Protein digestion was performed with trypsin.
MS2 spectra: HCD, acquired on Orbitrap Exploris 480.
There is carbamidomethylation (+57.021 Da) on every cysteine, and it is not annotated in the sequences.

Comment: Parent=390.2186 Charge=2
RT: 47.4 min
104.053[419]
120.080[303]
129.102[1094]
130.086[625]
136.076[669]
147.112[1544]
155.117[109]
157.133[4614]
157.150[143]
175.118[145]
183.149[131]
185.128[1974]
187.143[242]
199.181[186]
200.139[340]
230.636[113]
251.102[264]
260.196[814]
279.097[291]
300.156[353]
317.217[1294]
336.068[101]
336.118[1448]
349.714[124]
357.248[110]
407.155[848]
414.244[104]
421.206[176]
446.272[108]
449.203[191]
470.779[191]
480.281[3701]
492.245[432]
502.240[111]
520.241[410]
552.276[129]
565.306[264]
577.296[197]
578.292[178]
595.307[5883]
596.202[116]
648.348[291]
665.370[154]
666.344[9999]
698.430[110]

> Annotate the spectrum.
147.112 = y1 +K, 260.196 = y2 +L, 317.217 = y3 +G, 480.281 = y4 +Y, 595.307 = y5 +D, 666.344 = y6 +A, 185.128 = b2 +LA, 300.156 = b3 +D, 520.241 = b5 +YG, 129.102 = y1-H2O, 130.086 = y1-NH3, 577.296 = y5-H2O, 157.133 = a2, 492.245 = a5, 251.102 = internal DY-CO, 279.097 = internal DY, 336.118 = internal DYG, 407.155 = internal ADYG, 449.203 = internal DYGL, 136.076 = immonium Y

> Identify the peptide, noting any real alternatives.
LADYGLK (almost certain, 99%)

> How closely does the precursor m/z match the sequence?
Error +0.2 ppm vs. calculated m/z 390.2185.

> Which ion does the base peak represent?
The ion at m/z 666.344 is y6, corresponding to the last 6 residues (ADYGLK), charge 1+.

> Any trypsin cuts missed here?
No missed sites.

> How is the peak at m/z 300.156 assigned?
m/z 300.156 is assigned as b3, that is, the first 3 residues (LAD), charge 1+.